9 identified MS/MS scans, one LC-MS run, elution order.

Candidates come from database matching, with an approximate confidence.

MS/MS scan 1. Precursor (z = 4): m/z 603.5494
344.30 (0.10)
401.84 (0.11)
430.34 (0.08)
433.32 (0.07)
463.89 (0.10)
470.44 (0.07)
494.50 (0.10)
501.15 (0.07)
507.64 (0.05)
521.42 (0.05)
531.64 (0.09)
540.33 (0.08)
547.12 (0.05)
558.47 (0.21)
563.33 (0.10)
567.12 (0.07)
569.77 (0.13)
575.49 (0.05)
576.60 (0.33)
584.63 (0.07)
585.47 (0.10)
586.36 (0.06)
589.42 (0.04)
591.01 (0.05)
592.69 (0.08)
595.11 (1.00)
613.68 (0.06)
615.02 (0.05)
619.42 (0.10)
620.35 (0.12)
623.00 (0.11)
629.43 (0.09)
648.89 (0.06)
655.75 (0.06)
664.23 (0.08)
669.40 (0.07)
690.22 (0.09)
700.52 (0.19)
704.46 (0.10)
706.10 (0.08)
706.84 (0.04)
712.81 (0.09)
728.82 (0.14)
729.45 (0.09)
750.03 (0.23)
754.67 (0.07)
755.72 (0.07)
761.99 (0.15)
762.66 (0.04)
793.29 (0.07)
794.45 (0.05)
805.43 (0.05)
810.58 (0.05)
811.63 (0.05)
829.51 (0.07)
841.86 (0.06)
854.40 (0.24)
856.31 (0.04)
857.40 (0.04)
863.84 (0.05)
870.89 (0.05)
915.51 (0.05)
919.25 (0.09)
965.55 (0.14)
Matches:
  QGKLEEAAKPDEQGQDEGKPEK - 99%
Matched peaks:
344.30 (0.10) y6²⁺
401.84 (0.11) y7²⁺
430.34 (0.08) unassigned
433.32 (0.07) unassigned
463.89 (0.10) unassigned
470.44 (0.07) unassigned
494.50 (0.10) unassigned
501.15 (0.07) y4
507.64 (0.05) unassigned
521.42 (0.05) unassigned
531.64 (0.09) unassigned
540.33 (0.08) y5-H2O
547.12 (0.05) unassigned
558.47 (0.21) y5 or y10²⁺
563.33 (0.10) unassigned
567.12 (0.07) unassigned
569.77 (0.13) unassigned
575.49 (0.05) unassigned
576.60 (0.33) y16³⁺
584.63 (0.07) unassigned
585.47 (0.10) unassigned
586.36 (0.06) unassigned
589.42 (0.04) unassigned
591.01 (0.05) unassigned
592.69 (0.08) unassigned
595.11 (1.00) unassigned
613.68 (0.06) unassigned
615.02 (0.05) unassigned
619.42 (0.10) unassigned
620.35 (0.12) unassigned
623.00 (0.11) y11²⁺
629.43 (0.09) unassigned
648.89 (0.06) b12²⁺
655.75 (0.06) unassigned
664.23 (0.08) unassigned
669.40 (0.07) y6-H2O
690.22 (0.09) unassigned
700.52 (0.19) unassigned
704.46 (0.10) unassigned
706.10 (0.08) unassigned
706.84 (0.04) unassigned
712.81 (0.09) b13²⁺ or b20³⁺
728.82 (0.14) y13²⁺
729.45 (0.09) unassigned
750.03 (0.23) unassigned
754.67 (0.07) unassigned
755.72 (0.07) unassigned
761.99 (0.15) y21³⁺
762.66 (0.04) unassigned
793.29 (0.07) unassigned
794.45 (0.05) unassigned
805.43 (0.05) b15²⁺
810.58 (0.05) unassigned
811.63 (0.05) unassigned
829.51 (0.07) unassigned
841.86 (0.06) unassigned
854.40 (0.24) unassigned
856.31 (0.04) unassigned
857.40 (0.04) unassigned
863.84 (0.05) unassigned
870.89 (0.05) unassigned
915.51 (0.05) unassigned
919.25 (0.09) unassigned
965.55 (0.14) unassigned

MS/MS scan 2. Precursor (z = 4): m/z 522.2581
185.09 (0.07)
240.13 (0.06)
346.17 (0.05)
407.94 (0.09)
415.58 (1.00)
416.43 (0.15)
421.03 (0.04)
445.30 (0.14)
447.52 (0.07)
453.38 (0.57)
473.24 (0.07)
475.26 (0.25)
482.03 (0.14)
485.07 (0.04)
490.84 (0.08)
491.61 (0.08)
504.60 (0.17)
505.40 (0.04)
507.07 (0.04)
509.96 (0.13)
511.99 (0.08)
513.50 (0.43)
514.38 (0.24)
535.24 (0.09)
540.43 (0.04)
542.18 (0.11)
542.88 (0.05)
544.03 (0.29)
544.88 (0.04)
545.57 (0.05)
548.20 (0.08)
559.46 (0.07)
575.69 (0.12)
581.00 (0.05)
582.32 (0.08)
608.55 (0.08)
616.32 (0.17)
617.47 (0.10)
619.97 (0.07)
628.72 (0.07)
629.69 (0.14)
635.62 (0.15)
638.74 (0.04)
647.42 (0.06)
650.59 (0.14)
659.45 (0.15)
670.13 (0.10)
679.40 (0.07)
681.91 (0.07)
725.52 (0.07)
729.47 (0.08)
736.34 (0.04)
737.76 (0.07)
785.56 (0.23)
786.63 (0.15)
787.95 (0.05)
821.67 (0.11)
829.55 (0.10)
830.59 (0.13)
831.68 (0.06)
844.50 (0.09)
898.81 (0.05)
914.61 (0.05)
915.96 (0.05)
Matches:
  HGGPADEERHVGDLGNVAAGK - 99%
Matched peaks:
185.09 (0.07) unassigned
240.13 (0.06) unassigned
346.17 (0.05) y4
407.94 (0.09) unassigned
415.58 (1.00) unassigned
416.43 (0.15) unassigned
421.03 (0.04) unassigned
445.30 (0.14) y5
447.52 (0.07) unassigned
453.38 (0.57) b13³⁺
473.24 (0.07) unassigned
475.26 (0.25) b9²⁺ or y14³⁺
482.03 (0.14) unassigned
485.07 (0.04) unassigned
490.84 (0.08) unassigned
491.61 (0.08) unassigned
504.60 (0.17) unassigned
505.40 (0.04) unassigned
507.07 (0.04) unassigned
509.96 (0.13) unassigned
511.99 (0.08) unassigned
513.50 (0.43) unassigned
514.38 (0.24) unassigned
535.24 (0.09) b6
540.43 (0.04) unassigned
542.18 (0.11) unassigned
542.88 (0.05) unassigned
544.03 (0.29) b10²⁺
544.88 (0.04) unassigned
545.57 (0.05) unassigned
548.20 (0.08) unassigned
559.46 (0.07) y6
575.69 (0.12) unassigned
581.00 (0.05) unassigned
582.32 (0.08) unassigned
608.55 (0.08) unassigned
616.32 (0.17) y7
617.47 (0.10) unassigned
619.97 (0.07) unassigned
628.72 (0.07) unassigned
629.69 (0.14) unassigned
635.62 (0.15) unassigned
638.74 (0.04) unassigned
647.42 (0.06) unassigned
650.59 (0.14) y20³⁺
659.45 (0.15) unassigned
670.13 (0.10) unassigned
679.40 (0.07) b13²⁺
681.91 (0.07) unassigned
725.52 (0.07) unassigned
729.47 (0.08) y8
736.34 (0.04) unassigned
737.76 (0.07) unassigned
785.56 (0.23) unassigned
786.63 (0.15) unassigned
787.95 (0.05) unassigned
821.67 (0.11) b16²⁺
829.55 (0.10) unassigned
830.59 (0.13) unassigned
831.68 (0.06) unassigned
844.50 (0.09) y9
898.81 (0.05) unassigned
914.61 (0.05) unassigned
915.96 (0.05) unassigned

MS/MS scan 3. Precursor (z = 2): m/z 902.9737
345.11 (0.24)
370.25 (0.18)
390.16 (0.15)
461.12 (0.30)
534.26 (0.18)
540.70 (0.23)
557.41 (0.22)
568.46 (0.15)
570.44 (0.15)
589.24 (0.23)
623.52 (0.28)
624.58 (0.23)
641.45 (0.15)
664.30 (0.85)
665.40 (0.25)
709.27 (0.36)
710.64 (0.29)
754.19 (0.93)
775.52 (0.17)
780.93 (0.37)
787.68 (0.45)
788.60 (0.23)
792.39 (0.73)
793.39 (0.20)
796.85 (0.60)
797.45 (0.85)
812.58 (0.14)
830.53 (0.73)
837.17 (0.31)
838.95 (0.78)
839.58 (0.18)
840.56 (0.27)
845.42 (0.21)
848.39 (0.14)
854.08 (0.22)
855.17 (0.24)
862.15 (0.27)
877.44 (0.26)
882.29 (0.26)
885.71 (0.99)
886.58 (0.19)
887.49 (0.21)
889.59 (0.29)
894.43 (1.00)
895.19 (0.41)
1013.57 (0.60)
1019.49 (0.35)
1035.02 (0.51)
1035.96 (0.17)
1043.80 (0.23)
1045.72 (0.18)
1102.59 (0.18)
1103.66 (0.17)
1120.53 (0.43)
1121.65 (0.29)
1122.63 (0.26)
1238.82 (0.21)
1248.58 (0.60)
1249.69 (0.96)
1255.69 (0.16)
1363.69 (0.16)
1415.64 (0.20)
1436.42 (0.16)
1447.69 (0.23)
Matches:
  VLSAADKTNIKNC[Carbamidomethyl]WGK - 99%
Matched peaks:
345.11 (0.24) unassigned
370.25 (0.18) unassigned
390.16 (0.15) y3
461.12 (0.30) unassigned
534.26 (0.18) unassigned
540.70 (0.23) unassigned
557.41 (0.22) b6
568.46 (0.15) unassigned
570.44 (0.15) unassigned
589.24 (0.23) unassigned
623.52 (0.28) unassigned
624.58 (0.23) unassigned
641.45 (0.15) unassigned
664.30 (0.85) y5
665.40 (0.25) y5 iso1
709.27 (0.36) unassigned
710.64 (0.29) unassigned
754.19 (0.93) unassigned
775.52 (0.17) unassigned
780.93 (0.37) unassigned
787.68 (0.45) unassigned
788.60 (0.23) unassigned
792.39 (0.73) y6
793.39 (0.20) y6 iso1
796.85 (0.60) y14²⁺
797.45 (0.85) unassigned
812.58 (0.14) unassigned
830.53 (0.73) unassigned
837.17 (0.31) unassigned
838.95 (0.78) unassigned
839.58 (0.18) unassigned
840.56 (0.27) unassigned
845.42 (0.21) unassigned
848.39 (0.14) unassigned
854.08 (0.22) unassigned
855.17 (0.24) unassigned
862.15 (0.27) unassigned
877.44 (0.26) unassigned
882.29 (0.26) unassigned
885.71 (0.99) unassigned
886.58 (0.19) unassigned
887.49 (0.21) y7-H2O
889.59 (0.29) unassigned
894.43 (1.00) parent-H2O²⁺
895.19 (0.41) unassigned
1013.57 (0.60) b10
1019.49 (0.35) y8
1035.02 (0.51) unassigned
1035.96 (0.17) unassigned
1043.80 (0.23) unassigned
1045.72 (0.18) unassigned
1102.59 (0.18) unassigned
1103.66 (0.17) unassigned
1120.53 (0.43) y9
1121.65 (0.29) y9 iso1
1122.63 (0.26) unassigned
1238.82 (0.21) unassigned
1248.58 (0.60) y10
1249.69 (0.96) unassigned
1255.69 (0.16) b12
1363.69 (0.16) y11
1415.64 (0.20) b13
1436.42 (0.16) unassigned
1447.69 (0.23) unassigned

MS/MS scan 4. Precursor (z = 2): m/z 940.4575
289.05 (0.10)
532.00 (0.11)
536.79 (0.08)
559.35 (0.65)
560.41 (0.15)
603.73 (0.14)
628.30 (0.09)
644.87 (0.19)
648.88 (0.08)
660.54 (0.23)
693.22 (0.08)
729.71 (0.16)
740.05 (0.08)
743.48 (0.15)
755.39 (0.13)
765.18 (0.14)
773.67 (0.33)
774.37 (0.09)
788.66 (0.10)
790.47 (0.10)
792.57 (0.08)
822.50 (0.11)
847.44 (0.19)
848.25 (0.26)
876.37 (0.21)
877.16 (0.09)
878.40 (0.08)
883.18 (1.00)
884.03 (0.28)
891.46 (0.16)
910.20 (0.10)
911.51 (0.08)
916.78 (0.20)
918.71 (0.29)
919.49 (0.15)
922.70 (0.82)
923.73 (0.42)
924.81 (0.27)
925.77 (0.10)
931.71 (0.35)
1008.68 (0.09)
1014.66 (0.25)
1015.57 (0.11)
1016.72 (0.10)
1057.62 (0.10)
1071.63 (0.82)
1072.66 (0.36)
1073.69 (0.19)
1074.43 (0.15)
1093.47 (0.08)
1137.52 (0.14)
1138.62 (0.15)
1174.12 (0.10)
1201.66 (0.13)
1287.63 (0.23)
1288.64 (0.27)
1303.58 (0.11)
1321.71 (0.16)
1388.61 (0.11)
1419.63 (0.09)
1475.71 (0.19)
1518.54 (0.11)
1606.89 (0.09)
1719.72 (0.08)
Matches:
  DAFASTSEGPEKTPVSTR - 99%
Matched peaks:
289.05 (0.10) unassigned
532.00 (0.11) unassigned
536.79 (0.08) y10²⁺
559.35 (0.65) y5
560.41 (0.15) y5 iso1
603.73 (0.14) unassigned
628.30 (0.09) unassigned
644.87 (0.19) unassigned
648.88 (0.08) unassigned
660.54 (0.23) y6
693.22 (0.08) unassigned
729.71 (0.16) unassigned
740.05 (0.08) unassigned
743.48 (0.15) unassigned
755.39 (0.13) unassigned
765.18 (0.14) unassigned
773.67 (0.33) y15²⁺
774.37 (0.09) unassigned
788.66 (0.10) y7
790.47 (0.10) unassigned
792.57 (0.08) unassigned
822.50 (0.11) unassigned
847.44 (0.19) y16²⁺
848.25 (0.26) unassigned
876.37 (0.21) unassigned
877.16 (0.09) unassigned
878.40 (0.08) unassigned
883.18 (1.00) y17²⁺
884.03 (0.28) unassigned
891.46 (0.16) unassigned
910.20 (0.10) unassigned
911.51 (0.08) unassigned
916.78 (0.20) unassigned
918.71 (0.29) unassigned
919.49 (0.15) unassigned
922.70 (0.82) unassigned
923.73 (0.42) unassigned
924.81 (0.27) unassigned
925.77 (0.10) unassigned
931.71 (0.35) parent-H2O²⁺
1008.68 (0.09) unassigned
1014.66 (0.25) y9
1015.57 (0.11) y9 iso1
1016.72 (0.10) unassigned
1057.62 (0.10) unassigned
1071.63 (0.82) y10
1072.66 (0.36) y10 iso1
1073.69 (0.19) unassigned
1074.43 (0.15) b11-H2O
1093.47 (0.08) unassigned
1137.52 (0.14) unassigned
1138.62 (0.15) unassigned
1174.12 (0.10) unassigned
1201.66 (0.13) unassigned
1287.63 (0.23) y12
1288.64 (0.27) unassigned
1303.58 (0.11) b13-H2O
1321.71 (0.16) b13
1388.61 (0.11) y13
1419.63 (0.09) unassigned
1475.71 (0.19) y14
1518.54 (0.11) unassigned
1606.89 (0.09) unassigned
1719.72 (0.08) unassigned

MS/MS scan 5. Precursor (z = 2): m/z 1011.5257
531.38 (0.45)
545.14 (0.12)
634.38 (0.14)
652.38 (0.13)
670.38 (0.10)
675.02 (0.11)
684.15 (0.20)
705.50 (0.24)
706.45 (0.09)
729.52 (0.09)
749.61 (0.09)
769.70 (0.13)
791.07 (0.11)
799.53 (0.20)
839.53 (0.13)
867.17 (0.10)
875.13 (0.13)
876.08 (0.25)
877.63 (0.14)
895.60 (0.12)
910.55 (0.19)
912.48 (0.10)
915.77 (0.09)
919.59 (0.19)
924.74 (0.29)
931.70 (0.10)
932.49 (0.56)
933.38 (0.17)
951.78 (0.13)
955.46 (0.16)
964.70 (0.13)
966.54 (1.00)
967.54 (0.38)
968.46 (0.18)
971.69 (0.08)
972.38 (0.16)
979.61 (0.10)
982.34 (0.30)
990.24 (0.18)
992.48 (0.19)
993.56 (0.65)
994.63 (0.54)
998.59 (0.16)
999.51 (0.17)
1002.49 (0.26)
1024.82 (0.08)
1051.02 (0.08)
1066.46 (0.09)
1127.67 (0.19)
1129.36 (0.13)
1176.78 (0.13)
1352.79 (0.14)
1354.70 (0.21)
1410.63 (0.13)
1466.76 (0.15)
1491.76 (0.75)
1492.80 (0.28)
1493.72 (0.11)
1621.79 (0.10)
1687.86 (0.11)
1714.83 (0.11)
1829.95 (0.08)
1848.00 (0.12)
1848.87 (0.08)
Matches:
  ASPAGTAGGPGAGVATAGTGPVAAR - 90%
Matched peaks:
531.38 (0.45) unassigned
545.14 (0.12) unassigned
634.38 (0.14) unassigned
652.38 (0.13) b9-H2O
670.38 (0.10) b9
675.02 (0.11) unassigned
684.15 (0.20) unassigned
705.50 (0.24) y17²⁺
706.45 (0.09) unassigned
729.52 (0.09) unassigned
749.61 (0.09) unassigned
769.70 (0.13) y19²⁺
791.07 (0.11) unassigned
799.53 (0.20) y9
839.53 (0.13) unassigned
867.17 (0.10) unassigned
875.13 (0.13) unassigned
876.08 (0.25) unassigned
877.63 (0.14) unassigned
895.60 (0.12) b12
910.55 (0.19) unassigned
912.48 (0.10) unassigned
915.77 (0.09) unassigned
919.59 (0.19) unassigned
924.74 (0.29) unassigned
931.70 (0.10) unassigned
932.49 (0.56) y23²⁺
933.38 (0.17) unassigned
951.78 (0.13) unassigned
955.46 (0.16) unassigned
964.70 (0.13) unassigned
966.54 (1.00) unassigned
967.54 (0.38) unassigned
968.46 (0.18) unassigned
971.69 (0.08) y11
972.38 (0.16) unassigned
979.61 (0.10) unassigned
982.34 (0.30) unassigned
990.24 (0.18) unassigned
992.48 (0.19) unassigned
993.56 (0.65) unassigned
994.63 (0.54) unassigned
998.59 (0.16) unassigned
999.51 (0.17) unassigned
1002.49 (0.26) parent-H2O²⁺
1024.82 (0.08) unassigned
1051.02 (0.08) unassigned
1066.46 (0.09) unassigned
1127.67 (0.19) y13
1129.36 (0.13) unassigned
1176.78 (0.13) unassigned
1352.79 (0.14) y16
1354.70 (0.21) unassigned
1410.63 (0.13) unassigned
1466.76 (0.15) y18
1491.76 (0.75) b20-H2O
1492.80 (0.28) b20-H2O iso1
1493.72 (0.11) unassigned
1621.79 (0.10) y20-NH3
1687.86 (0.11) b22-H2O
1714.83 (0.11) unassigned
1829.95 (0.08) b24-H2O
1848.00 (0.12) b24
1848.87 (0.08) b24 iso1

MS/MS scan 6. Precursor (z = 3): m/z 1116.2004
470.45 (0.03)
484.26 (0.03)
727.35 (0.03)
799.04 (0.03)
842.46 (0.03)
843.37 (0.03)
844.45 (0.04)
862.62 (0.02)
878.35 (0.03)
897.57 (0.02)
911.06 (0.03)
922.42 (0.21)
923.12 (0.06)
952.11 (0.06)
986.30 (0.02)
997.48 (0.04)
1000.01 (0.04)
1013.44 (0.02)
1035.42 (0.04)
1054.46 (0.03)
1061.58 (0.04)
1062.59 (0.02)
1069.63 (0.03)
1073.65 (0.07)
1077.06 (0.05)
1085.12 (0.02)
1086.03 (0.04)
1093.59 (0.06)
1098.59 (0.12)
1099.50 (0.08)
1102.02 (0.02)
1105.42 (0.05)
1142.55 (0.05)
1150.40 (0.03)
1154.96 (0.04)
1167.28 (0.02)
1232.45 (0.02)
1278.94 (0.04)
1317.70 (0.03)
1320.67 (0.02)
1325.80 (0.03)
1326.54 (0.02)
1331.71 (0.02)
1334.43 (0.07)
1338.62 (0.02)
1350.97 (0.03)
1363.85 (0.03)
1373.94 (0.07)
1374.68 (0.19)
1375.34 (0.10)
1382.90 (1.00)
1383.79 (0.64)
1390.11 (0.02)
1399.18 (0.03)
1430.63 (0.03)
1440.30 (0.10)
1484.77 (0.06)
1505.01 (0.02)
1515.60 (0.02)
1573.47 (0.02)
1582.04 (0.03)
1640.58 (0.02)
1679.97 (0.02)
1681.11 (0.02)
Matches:
  AIVDALPPPC[Carbamidomethyl]ESAC[Carbamidomethyl]ALPMDVDKWFHHQKN - 90%
Matched peaks:
470.45 (0.03) b5
484.26 (0.03) unassigned
727.35 (0.03) unassigned
799.04 (0.03) unassigned
842.46 (0.03) unassigned
843.37 (0.03) unassigned
844.45 (0.04) unassigned
862.62 (0.02) unassigned
878.35 (0.03) unassigned
897.57 (0.02) unassigned
911.06 (0.03) unassigned
922.42 (0.21) y23³⁺
923.12 (0.06) unassigned
952.11 (0.06) unassigned
986.30 (0.02) unassigned
997.48 (0.04) unassigned
1000.01 (0.04) unassigned
1013.44 (0.02) y16²⁺
1035.42 (0.04) unassigned
1054.46 (0.03) b20²⁺
1061.58 (0.04) unassigned
1062.59 (0.02) unassigned
1069.63 (0.03) unassigned
1073.65 (0.07) unassigned
1077.06 (0.05) unassigned
1085.12 (0.02) unassigned
1086.03 (0.04) unassigned
1093.59 (0.06) unassigned
1098.59 (0.12) unassigned
1099.50 (0.08) unassigned
1102.02 (0.02) unassigned
1105.42 (0.05) unassigned
1142.55 (0.05) unassigned
1150.40 (0.03) unassigned
1154.96 (0.04) unassigned
1167.28 (0.02) unassigned
1232.45 (0.02) unassigned
1278.94 (0.04) unassigned
1317.70 (0.03) unassigned
1320.67 (0.02) y10-H2O
1325.80 (0.03) unassigned
1326.54 (0.02) unassigned
1331.71 (0.02) unassigned
1334.43 (0.07) unassigned
1338.62 (0.02) y10
1350.97 (0.03) unassigned
1363.85 (0.03) unassigned
1373.94 (0.07) unassigned
1374.68 (0.19) unassigned
1375.34 (0.10) unassigned
1382.90 (1.00) y23²⁺
1383.79 (0.64) unassigned
1390.11 (0.02) unassigned
1399.18 (0.03) unassigned
1430.63 (0.03) unassigned
1440.30 (0.10) unassigned
1484.77 (0.06) unassigned
1505.01 (0.02) unassigned
1515.60 (0.02) unassigned
1573.47 (0.02) unassigned
1582.04 (0.03) unassigned
1640.58 (0.02) unassigned
1679.97 (0.02) unassigned
1681.11 (0.02) unassigned

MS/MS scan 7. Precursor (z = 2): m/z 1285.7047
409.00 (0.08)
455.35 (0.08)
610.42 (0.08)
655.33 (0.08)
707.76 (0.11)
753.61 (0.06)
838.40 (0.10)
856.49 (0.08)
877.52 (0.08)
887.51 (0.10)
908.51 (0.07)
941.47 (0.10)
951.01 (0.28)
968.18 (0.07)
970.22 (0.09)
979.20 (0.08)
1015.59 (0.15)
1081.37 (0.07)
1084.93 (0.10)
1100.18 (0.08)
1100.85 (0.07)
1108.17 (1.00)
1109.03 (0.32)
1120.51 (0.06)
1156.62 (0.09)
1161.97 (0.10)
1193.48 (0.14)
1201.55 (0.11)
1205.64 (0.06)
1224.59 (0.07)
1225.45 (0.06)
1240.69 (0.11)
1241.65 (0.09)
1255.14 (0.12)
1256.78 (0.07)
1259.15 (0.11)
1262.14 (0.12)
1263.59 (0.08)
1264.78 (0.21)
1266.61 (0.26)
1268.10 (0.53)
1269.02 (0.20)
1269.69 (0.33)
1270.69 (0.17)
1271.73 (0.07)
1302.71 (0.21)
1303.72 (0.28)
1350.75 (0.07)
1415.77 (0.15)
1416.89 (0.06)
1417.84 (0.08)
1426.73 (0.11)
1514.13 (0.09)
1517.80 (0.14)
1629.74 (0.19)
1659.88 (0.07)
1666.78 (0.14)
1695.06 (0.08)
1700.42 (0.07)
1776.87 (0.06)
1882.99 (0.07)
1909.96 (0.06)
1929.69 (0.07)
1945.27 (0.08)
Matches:
  LLEGEENRITIPVQTFSNLQIR - 90%
Matched peaks:
409.00 (0.08) unassigned
455.35 (0.08) unassigned
610.42 (0.08) unassigned
655.33 (0.08) unassigned
707.76 (0.11) unassigned
753.61 (0.06) unassigned
838.40 (0.10) unassigned
856.49 (0.08) unassigned
877.52 (0.08) y7
887.51 (0.10) unassigned
908.51 (0.07) unassigned
941.47 (0.10) b8
951.01 (0.28) y16²⁺
968.18 (0.07) unassigned
970.22 (0.09) unassigned
979.20 (0.08) unassigned
1015.59 (0.15) unassigned
1081.37 (0.07) unassigned
1084.93 (0.10) unassigned
1100.18 (0.08) unassigned
1100.85 (0.07) unassigned
1108.17 (1.00) y19²⁺
1109.03 (0.32) unassigned
1120.51 (0.06) unassigned
1156.62 (0.09) unassigned
1161.97 (0.10) unassigned
1193.48 (0.14) unassigned
1201.55 (0.11) unassigned
1205.64 (0.06) y10
1224.59 (0.07) unassigned
1225.45 (0.06) unassigned
1240.69 (0.11) a11
1241.65 (0.09) unassigned
1255.14 (0.12) unassigned
1256.78 (0.07) unassigned
1259.15 (0.11) unassigned
1262.14 (0.12) unassigned
1263.59 (0.08) unassigned
1264.78 (0.21) unassigned
1266.61 (0.26) unassigned
1268.10 (0.53) unassigned
1269.02 (0.20) unassigned
1269.69 (0.33) unassigned
1270.69 (0.17) unassigned
1271.73 (0.07) unassigned
1302.71 (0.21) y11
1303.72 (0.28) unassigned
1350.75 (0.07) unassigned
1415.77 (0.15) y12
1416.89 (0.06) y12 iso1
1417.84 (0.08) unassigned
1426.73 (0.11) unassigned
1514.13 (0.09) unassigned
1517.80 (0.14) unassigned
1629.74 (0.19) y14
1659.88 (0.07) unassigned
1666.78 (0.14) unassigned
1695.06 (0.08) unassigned
1700.42 (0.07) unassigned
1776.87 (0.06) unassigned
1882.99 (0.07) y16-NH3
1909.96 (0.06) b17-H2O
1929.69 (0.07) unassigned
1945.27 (0.08) unassigned

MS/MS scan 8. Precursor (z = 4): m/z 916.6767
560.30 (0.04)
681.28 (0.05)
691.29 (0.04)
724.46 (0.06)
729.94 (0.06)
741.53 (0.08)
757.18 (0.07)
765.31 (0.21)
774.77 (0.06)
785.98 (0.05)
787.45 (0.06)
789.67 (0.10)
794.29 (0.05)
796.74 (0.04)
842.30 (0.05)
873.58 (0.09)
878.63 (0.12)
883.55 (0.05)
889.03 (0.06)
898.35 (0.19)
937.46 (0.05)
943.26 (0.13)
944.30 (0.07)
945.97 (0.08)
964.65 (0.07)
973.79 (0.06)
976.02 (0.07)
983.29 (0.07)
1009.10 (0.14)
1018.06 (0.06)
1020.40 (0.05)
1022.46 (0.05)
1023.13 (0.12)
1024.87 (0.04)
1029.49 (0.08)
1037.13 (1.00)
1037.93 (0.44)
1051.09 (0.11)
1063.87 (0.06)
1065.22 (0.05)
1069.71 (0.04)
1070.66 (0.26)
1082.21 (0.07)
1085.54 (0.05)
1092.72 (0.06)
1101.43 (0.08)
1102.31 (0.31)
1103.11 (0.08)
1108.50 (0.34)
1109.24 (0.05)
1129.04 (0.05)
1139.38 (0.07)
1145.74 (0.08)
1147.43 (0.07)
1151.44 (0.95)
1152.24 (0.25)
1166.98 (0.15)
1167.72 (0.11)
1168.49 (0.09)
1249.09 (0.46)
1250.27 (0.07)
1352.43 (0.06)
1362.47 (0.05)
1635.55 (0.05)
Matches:
  VLEDVGKTTPQYMEGMEQVFEQC[Carbamidomethyl]QQFEEKR - 99%
Matched peaks:
560.30 (0.04) unassigned
681.28 (0.05) unassigned
691.29 (0.04) unassigned
724.46 (0.06) unassigned
729.94 (0.06) unassigned
741.53 (0.08) unassigned
757.18 (0.07) unassigned
765.31 (0.21) y11²⁺
774.77 (0.06) unassigned
785.98 (0.05) unassigned
787.45 (0.06) unassigned
789.67 (0.10) unassigned
794.29 (0.05) unassigned
796.74 (0.04) unassigned
842.30 (0.05) b8
873.58 (0.09) unassigned
878.63 (0.12) y13²⁺
883.55 (0.05) unassigned
889.03 (0.06) unassigned
898.35 (0.19) unassigned
937.46 (0.05) unassigned
943.26 (0.13) b9 or y14²⁺
944.30 (0.07) unassigned
945.97 (0.08) unassigned
964.65 (0.07) unassigned
973.79 (0.06) unassigned
976.02 (0.07) unassigned
983.29 (0.07) unassigned
1009.10 (0.14) unassigned
1018.06 (0.06) unassigned
1020.40 (0.05) unassigned
1022.46 (0.05) b10-H2O
1023.13 (0.12) unassigned
1024.87 (0.04) unassigned
1029.49 (0.08) unassigned
1037.13 (1.00) y16²⁺
1037.93 (0.44) unassigned
1051.09 (0.11) unassigned
1063.87 (0.06) unassigned
1065.22 (0.05) unassigned
1069.71 (0.04) unassigned
1070.66 (0.26) unassigned
1082.21 (0.07) unassigned
1085.54 (0.05) unassigned
1092.72 (0.06) unassigned
1101.43 (0.08) y17²⁺
1102.31 (0.31) y27-H2O³⁺
1103.11 (0.08) unassigned
1108.50 (0.34) y27³⁺
1109.24 (0.05) unassigned
1129.04 (0.05) unassigned
1139.38 (0.07) unassigned
1145.74 (0.08) unassigned
1147.43 (0.07) unassigned
1151.44 (0.95) y28³⁺ or b11-NH3
1152.24 (0.25) unassigned
1166.98 (0.15) y18²⁺
1167.72 (0.11) unassigned
1168.49 (0.09) unassigned
1249.09 (0.46) unassigned
1250.27 (0.07) unassigned
1352.43 (0.06) unassigned
1362.47 (0.05) unassigned
1635.55 (0.05) unassigned

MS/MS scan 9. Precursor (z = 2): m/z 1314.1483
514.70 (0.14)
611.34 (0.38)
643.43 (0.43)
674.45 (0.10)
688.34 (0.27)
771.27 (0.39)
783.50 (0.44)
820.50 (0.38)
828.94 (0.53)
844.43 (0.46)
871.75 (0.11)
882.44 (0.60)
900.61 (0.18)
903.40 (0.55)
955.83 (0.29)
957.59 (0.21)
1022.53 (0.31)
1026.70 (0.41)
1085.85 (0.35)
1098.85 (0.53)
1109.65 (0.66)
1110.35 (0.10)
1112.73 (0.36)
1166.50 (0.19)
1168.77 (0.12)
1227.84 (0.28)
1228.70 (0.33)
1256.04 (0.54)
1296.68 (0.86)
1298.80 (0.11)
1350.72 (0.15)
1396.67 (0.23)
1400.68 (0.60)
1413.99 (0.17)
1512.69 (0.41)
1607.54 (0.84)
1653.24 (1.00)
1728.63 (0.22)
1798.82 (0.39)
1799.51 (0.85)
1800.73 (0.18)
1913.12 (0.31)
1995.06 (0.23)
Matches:
  TAVDLESLASQLTADLQEVSEDHR - 90%
Matched peaks:
514.70 (0.14) unassigned
611.34 (0.38) b6-H2O
643.43 (0.43) y5
674.45 (0.10) unassigned
688.34 (0.27) a7
771.27 (0.39) unassigned
783.50 (0.44) unassigned
820.50 (0.38) unassigned
828.94 (0.53) unassigned
844.43 (0.46) unassigned
871.75 (0.11) unassigned
882.44 (0.60) b9-H2O
900.61 (0.18) b9
903.40 (0.55) unassigned
955.83 (0.29) unassigned
957.59 (0.21) unassigned
1022.53 (0.31) unassigned
1026.70 (0.41) unassigned
1085.85 (0.35) unassigned
1098.85 (0.53) unassigned
1109.65 (0.66) unassigned
1110.35 (0.10) unassigned
1112.73 (0.36) y9
1166.50 (0.19) unassigned
1168.77 (0.12) unassigned
1227.84 (0.28) unassigned
1228.70 (0.33) b12
1256.04 (0.54) unassigned
1296.68 (0.86) unassigned
1298.80 (0.11) y11
1350.72 (0.15) unassigned
1396.67 (0.23) unassigned
1400.68 (0.60) b14
1413.99 (0.17) unassigned
1512.69 (0.41) y13
1607.54 (0.84) unassigned
1653.24 (1.00) unassigned
1728.63 (0.22) unassigned
1798.82 (0.39) y16
1799.51 (0.85) unassigned
1800.73 (0.18) unassigned
1913.12 (0.31) unassigned
1995.06 (0.23) unassigned

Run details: The material is from Rattus norvegicus. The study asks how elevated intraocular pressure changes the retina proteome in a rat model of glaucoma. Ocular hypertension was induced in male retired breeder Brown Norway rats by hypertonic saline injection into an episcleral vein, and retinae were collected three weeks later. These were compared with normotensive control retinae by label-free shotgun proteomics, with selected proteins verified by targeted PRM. Retinal protein extraction, reduction, alkylation and trypsin digestion; nanoLC on a 15 cm EASY-Spray PepMap C18 column with a 2 h gradient; data-dependent CID MS/MS on an LTQ Orbitrap Velos Pro; two technical repeats per sample. Sample details: strain: Brown Norway; material: retina; health: ocular hypertension; treatment: hypertonic saline episcleral vein injection; time: 3 weeks after ocular hypertension. Proteolysis was carried out with trypsin. The mass spectrometer was LTQ Orbitrap Velos. Fragment tolerance: 0.5 m/z.